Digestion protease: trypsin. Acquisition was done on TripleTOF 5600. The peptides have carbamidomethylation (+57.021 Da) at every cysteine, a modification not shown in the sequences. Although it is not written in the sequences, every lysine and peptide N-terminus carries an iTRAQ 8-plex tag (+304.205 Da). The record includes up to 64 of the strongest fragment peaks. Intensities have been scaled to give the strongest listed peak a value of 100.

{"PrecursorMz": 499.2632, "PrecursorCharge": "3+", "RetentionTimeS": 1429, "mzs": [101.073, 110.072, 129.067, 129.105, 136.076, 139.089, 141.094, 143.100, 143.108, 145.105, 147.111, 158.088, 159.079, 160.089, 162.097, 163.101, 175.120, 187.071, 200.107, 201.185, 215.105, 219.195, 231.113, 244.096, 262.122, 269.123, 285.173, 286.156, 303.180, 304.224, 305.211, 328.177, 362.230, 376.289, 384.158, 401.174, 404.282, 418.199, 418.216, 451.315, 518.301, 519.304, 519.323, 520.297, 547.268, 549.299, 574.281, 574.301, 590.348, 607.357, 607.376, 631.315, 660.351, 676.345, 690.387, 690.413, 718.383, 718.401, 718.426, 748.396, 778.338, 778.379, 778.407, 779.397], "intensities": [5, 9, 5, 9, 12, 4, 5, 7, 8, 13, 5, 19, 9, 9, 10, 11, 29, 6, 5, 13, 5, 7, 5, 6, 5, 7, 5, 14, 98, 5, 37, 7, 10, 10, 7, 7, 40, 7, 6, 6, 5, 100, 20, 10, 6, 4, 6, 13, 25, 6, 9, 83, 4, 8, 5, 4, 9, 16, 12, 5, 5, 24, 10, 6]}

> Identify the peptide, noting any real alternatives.
VDAQFGGVDQR (prob. 99%)

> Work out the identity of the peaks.
y(1) (175.12) | internal DA (187.07) | internal VD (215.11) | y(2)-NH3 (286.16) | y(2) (303.18) | intact tag (305.21) | a(1) (376.29) | y(3)-NH3 (401.17) | b(1) (404.28) | y(3) (418.20) | b(2) (519.30) | y(5) (574.30) | b(3) (590.35) | y(6) (631.32) | a(4) (690.41) | b(4) (718.40) | precursor 2+ (748.40) | y(7) (778.38)

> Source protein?
Tyrosine--tRNA ligase (YARS1, A0ABI8AN20), residues 215 to 225.

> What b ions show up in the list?
b1, b2, b3 and b4.